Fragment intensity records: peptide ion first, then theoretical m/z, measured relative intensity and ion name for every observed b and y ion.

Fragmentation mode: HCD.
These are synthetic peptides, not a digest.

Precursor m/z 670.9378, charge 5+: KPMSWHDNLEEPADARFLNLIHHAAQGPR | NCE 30
175.119/19 "y1"
226.155/10 "b2"
329.193/8 "y3"
368.696/65 "y7²⁺"
384.187/4 "b6²⁺"
437.226/54 "y8²⁺"
441.700/17 "b7²⁺"
457.252/7 "y4"
493.768/4 "y9²⁺"
498.721/24 "b8²⁺"
528.289/43 "y5"
555.263/16 "b9²⁺"
567.653/99 "y15³⁺"
599.326/100 "y6"
619.785/7 "b10²⁺"
662.026/42 "y18³⁺"
684.306/18 "b11²⁺"
705.040/13 "y19³⁺"
736.385/78 "y7"
737.407/32 "y13²⁺"
748.054/19 "y20³⁺"
767.366/6 "b6"
785.749/5 "y21³⁺"
789.051/7 "b20³⁺"
823.763/11 "y22³⁺"
850.976/19 "y15²⁺"
862.105/10 "y23³⁺"
873.444/46 "y8"
882.393/5 "b7"
907.792/14 "y24³⁺"
992.535/23 "y18²⁺"
1057.056/6 "y19²⁺"
1121.577/11 "y20²⁺"
1126.531/12 "b19²⁺"
1183.073/8 "b20²⁺"
1367.605/6 "b11"

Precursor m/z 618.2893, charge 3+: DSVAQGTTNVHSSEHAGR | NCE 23
203.066/7 "b2"
220.622/1 "y4²⁺"
232.140/1 "y2"
302.135/20 "b3"
303.178/1 "y3"
372.175/1 "y7²⁺"
373.172/21 "b4"
440.236/1 "y4"
440.705/1 "y8²⁺"
490.239/1 "y9²⁺"
501.230/9 "b5"
547.260/3 "y10²⁺"
558.252/1 "b6"
597.784/7 "y11²⁺"
648.308/10 "y12²⁺"
656.311/1 "y6"
659.299/1 "b7"
676.819/92 "y13²⁺"
740.848/53 "y14²⁺"
743.343/2 "y7"
776.367/100 "y15²⁺"
825.901/9 "y16²⁺"
880.402/2 "y8"

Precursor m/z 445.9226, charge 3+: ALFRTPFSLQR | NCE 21
175.119/1 "y1"
185.128/9 "b2"
208.634/1 "y3²⁺"
244.653/1 "b4²⁺"
252.150/1 "y4²⁺"
295.176/1 "b5²⁺"
303.178/2 "y2"
332.197/1 "b3"
343.703/2 "b6²⁺"
374.211/2 "y6²⁺"
416.262/3 "y3"
417.237/1 "b7²⁺"
424.735/1 "y7²⁺"
460.753/1 "b8²⁺"
488.298/1 "b4"
502.785/4 "y8²⁺"
503.294/14 "y4"
517.295/1 "b9²⁺"
576.320/100 "y9²⁺"
589.346/2 "b5"
632.862/7 "y10²⁺"
650.362/2 "y5"
686.398/1 "b6"
747.415/1 "y6"
833.467/1 "b7"
848.462/1 "y7"
920.499/1 "b8"

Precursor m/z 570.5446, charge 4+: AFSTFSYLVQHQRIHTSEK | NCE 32
147.113/38 "y1"
219.113/33 "b2"
363.187/9 "y3"
464.235/13 "y4"
568.302/18 "y9²⁺"
575.973/13 "y14³⁺"
624.995/16 "y15³⁺"
632.331/32 "y10²⁺"
681.865/38 "y11²⁺"
738.408/54 "y12²⁺"
783.397/7 "b13²⁺"
819.939/39 "y13²⁺"
863.455/100 "y14²⁺"
936.989/43 "y15²⁺"
998.538/8 "y8"

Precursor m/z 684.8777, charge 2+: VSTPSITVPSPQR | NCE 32
175.119/3 "y1"
187.108/4 "b2"
400.230/5 "y3"
487.262/4 "y4"
541.304/11 "y10²⁺"
584.315/100 "y5"
585.324/18 "b6"
591.828/4 "y11²⁺"
683.383/16 "y6"
784.431/57 "y7"
785.440/17 "b8"
897.515/17 "y8"
984.547/19 "y9"
1081.600/43 "y10"
1182.648/2 "y11"
1269.680/4 "y12"

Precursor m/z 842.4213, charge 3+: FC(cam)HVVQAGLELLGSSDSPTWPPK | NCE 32
147.113/4 "y1"
171.113/5 "y3²⁺"
244.166/21 "y2"
308.106/1 "b2"
341.218/100 "y3"
445.165/8 "b3"
450.213/5 "b8²⁺"
506.755/7 "b9²⁺"
507.748/2 "y9²⁺"
527.298/5 "y4"
544.234/10 "b4"
571.277/16 "b10²⁺"
627.819/4 "b11²⁺"
636.317/1 "y12²⁺"
643.302/12 "b5"
684.361/1 "b12²⁺"
725.398/9 "y6"
771.361/9 "b6"
812.430/11 "y7"
842.433/17 "y16²⁺"
899.419/15 "b8"
927.457/8 "y8"
1012.503/9 "b9"
1014.489/10 "y9"
1101.521/11 "y10"
1141.546/24 "b10"
1141.549/24 "b21²⁺"
1158.543/41 "y11"
1254.630/9 "b11"
1271.627/8 "y12"
1367.714/3 "b12"
1384.711/2 "y13"
1424.735/1 "b13"